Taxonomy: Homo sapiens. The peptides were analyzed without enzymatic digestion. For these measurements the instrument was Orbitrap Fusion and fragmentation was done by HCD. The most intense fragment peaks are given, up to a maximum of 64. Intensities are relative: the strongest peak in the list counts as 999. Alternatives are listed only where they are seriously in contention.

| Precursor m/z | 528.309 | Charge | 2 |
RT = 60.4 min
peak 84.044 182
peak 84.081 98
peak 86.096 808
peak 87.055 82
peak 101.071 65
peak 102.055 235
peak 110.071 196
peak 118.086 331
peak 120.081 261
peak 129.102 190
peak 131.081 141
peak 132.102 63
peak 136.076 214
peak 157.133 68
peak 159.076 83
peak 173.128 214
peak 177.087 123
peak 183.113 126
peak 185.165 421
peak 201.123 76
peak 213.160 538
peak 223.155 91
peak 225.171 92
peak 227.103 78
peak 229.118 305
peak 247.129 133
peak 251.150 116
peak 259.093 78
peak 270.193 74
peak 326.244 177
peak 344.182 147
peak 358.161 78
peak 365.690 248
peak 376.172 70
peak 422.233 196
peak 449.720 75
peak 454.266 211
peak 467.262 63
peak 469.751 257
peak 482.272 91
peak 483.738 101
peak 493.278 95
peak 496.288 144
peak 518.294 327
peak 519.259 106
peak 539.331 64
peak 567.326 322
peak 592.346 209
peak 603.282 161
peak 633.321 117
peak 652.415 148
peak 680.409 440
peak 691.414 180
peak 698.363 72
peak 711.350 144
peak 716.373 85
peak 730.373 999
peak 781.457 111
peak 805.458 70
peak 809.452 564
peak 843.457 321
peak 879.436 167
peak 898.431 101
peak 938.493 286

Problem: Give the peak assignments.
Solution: immonium E-H2O at 84.044; immonium L/I at 86.096; immonium E at 102.055; y1 at 132.102; a2 at 185.165; b2 at 213.160; b3 at 326.244; y6^2 at 365.690; y7^2 at 422.233; y4 at 518.294; y5 at 633.321; y6 at 730.373; b7-H2O at 805.458; y7 at 843.457

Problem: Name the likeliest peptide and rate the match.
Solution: VLLPDERTI 99%

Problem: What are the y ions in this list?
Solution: y1, y4, y5, y6 and y7.

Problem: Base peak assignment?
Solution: m/z 730.373 is labelled y6, which refers to the last 6 residues (PDERTI), charge 1+.

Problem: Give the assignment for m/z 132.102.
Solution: The identity of the m/z 132.102 peak is y1: the last residue (I), charge 1+.